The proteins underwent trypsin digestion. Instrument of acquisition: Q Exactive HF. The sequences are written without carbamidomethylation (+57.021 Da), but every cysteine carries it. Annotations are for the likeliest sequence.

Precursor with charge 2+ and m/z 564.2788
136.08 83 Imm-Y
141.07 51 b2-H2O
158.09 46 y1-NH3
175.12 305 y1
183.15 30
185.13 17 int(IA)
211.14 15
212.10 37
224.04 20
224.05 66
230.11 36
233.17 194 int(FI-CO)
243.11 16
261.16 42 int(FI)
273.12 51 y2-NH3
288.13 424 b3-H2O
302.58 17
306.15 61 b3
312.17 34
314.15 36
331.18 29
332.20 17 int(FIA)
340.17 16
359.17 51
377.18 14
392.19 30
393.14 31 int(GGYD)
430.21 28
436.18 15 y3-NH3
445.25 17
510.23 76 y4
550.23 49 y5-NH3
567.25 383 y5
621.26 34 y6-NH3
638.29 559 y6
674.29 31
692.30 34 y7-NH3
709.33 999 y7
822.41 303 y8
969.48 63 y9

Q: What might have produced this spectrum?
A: GTFIAAGGYDR (prob. 99%)

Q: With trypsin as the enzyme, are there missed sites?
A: Missed cleavages: none.